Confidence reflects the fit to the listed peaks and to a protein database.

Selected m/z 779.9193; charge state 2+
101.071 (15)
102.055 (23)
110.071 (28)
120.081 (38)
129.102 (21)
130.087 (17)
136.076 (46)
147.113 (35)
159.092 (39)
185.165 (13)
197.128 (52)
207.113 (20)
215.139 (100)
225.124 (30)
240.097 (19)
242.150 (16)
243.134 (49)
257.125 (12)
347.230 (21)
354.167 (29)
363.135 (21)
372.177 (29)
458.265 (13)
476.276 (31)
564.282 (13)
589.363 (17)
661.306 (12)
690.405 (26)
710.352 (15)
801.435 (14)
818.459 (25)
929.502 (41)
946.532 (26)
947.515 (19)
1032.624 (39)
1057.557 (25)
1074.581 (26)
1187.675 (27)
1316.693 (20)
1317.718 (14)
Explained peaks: 147.113 [y1 +K]; 347.230 [y3 +SL]; 476.276 [y4 +E]; 589.363 [y5 +I]; 690.405 [y6 +T]; 818.459 [y7 +Q]; 946.532 [y8 +Q]; 1074.581 [y9 +Q]; 1187.675 [y10 +L]; 1316.693 [y11 +E]; 243.134 [b2 +EI]; 372.177 [b3 +E]; 129.102 [y1-H2O]; 130.087 [y1-NH3]; 458.265 [y4-H2O]; 801.435 [y7-NH3]; 929.502 [y8-NH3]; 1057.557 [y9-NH3]; 225.124 [b2-H2O]; 354.167 [b3-H2O]; 102.055 [a1]; 215.139 [a2]; 242.150 [int. LQ]; 257.125 [int. QQ]; 101.071 [imm. Q]
Call: EIELQQQTIESLK (confidence 99%)
Mods: none
Chemical formula: C67H115N17O25
Backbone bonds with an ion: 10 of 12
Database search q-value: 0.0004
Species: Homo sapiens

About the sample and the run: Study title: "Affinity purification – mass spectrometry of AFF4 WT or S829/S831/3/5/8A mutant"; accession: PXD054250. In terms of species, the sample is from Homo sapiens. The sample: strain: HEK293T; material: cells; treatment: insulin; dose: 100 nM; time: 30 min; extract: anti-FLAG immunoprecipitation. Digest: trypsin. MS used: Orbitrap Fusion Lumos. The software merged each recognised isotope cluster into one peak at charge 1.